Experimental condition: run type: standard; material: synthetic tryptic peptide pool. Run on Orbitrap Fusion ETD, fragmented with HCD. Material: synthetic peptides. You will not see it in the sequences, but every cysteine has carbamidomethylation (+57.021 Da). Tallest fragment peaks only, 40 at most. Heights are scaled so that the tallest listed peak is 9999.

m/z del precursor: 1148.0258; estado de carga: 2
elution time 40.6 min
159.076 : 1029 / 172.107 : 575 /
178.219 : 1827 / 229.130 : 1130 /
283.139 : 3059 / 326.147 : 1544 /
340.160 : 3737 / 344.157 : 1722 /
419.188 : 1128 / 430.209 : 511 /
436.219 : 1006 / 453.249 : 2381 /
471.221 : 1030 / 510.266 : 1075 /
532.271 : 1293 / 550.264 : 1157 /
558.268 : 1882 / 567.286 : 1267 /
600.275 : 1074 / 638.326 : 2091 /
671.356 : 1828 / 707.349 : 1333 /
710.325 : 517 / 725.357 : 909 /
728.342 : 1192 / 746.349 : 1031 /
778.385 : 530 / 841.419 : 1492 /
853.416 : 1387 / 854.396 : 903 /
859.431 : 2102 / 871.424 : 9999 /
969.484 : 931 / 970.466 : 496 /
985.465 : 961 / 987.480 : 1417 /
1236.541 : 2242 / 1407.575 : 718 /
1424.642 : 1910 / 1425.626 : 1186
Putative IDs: {"TSPGQFGALGACYNPGGQLGGASAG": "good"}
PTMs: only the fixed ones
Theoretical neutral mass: 2294.0386 Da
Share of listed intensity explained: 74%
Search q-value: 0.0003
Peptide ends: one end was not made by the enzyme
Peaks accounted for:
internal AS	159.076
internal PGQ	283.139
internal NPGG	326.147
internal PGGQ	340.160
y5-H2O	344.157
y6	419.188
internal PGQF	430.209
internal PGGQL	453.249
b5	471.221
internal PGGQLG	510.266
y7	532.271
internal PGQFGA	558.268
b6-H2O	600.275
b8-H2O	728.342
b8	746.349
b9-H2O	841.419
y11-H2O	853.416
y11-NH3	854.396
b9	859.431
y11	871.424
b11-H2O	969.484
b11-NH3	970.466
y12	985.465
b11	987.480
b14-NH3	1407.575
b14	1424.642
b14 13C	1425.626